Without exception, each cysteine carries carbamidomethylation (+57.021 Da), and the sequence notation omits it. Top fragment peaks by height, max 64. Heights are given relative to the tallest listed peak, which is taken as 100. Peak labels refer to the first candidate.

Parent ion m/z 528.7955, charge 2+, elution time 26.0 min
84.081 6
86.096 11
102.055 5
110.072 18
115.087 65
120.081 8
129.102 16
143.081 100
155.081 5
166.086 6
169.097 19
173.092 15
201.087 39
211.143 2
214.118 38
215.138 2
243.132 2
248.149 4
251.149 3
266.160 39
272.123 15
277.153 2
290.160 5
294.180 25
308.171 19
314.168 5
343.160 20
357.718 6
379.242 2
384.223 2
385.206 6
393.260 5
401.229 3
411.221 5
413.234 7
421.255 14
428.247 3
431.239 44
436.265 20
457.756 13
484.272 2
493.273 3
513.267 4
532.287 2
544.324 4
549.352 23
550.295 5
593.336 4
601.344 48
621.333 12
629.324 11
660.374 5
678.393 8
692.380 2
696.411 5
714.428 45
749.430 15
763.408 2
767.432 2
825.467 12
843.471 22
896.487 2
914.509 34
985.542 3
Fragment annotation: {"166.086": "y1 +F", "294.180": "y2 +K", "431.239": "y3 +H", "544.324": "y4 +I", "601.344": "y5 +G", "714.428": "y6 +L", "357.718": "y6^2+", "843.471": "y7 +E", "914.509": "y8 +A", "457.756": "y8^2+", "985.542": "y9 +A", "493.273": "y9^2+", "143.081": "b2 +AA", "214.118": "b3 +A", "343.160": "b4 +E", "513.267": "b6 +LG", "763.408": "b8 +IH", "277.153": "y2-NH3", "825.467": "y7-H2O", "413.234": "y7-H2O^2+", "484.272": "y9-H2O^2+", "115.087": "a2", "173.092": "AE-CO internal", "201.087": "AE internal", "215.138": "EL-CO internal", "243.132": "EL internal", "251.149": "IH internal", "266.160": "HK internal", "272.123": "AAE internal", "308.171": "GIH internal", "314.168": "AEL internal", "379.242": "IHK internal", "385.206": "AAEL internal", "421.255": "LGIH internal", "436.265": "GIHK internal", "84.081": "Imm-K-NH3", "86.096": "Imm-L/I", "102.055": "Imm-E", "110.072": "Imm-H", "120.081": "Imm-F"}
Interpretation: AAAELGIHKF
Confidence: 99%
Competing matches: none close
Modified residues: none; Chemical formula: C49H77N13O13; Precursor mass error: +0.1 ppm; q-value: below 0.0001

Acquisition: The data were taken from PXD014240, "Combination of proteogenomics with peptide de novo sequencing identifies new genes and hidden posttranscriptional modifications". The biological material was derived from Sordaria macrospora. Proteins were cut into peptides with trypsin.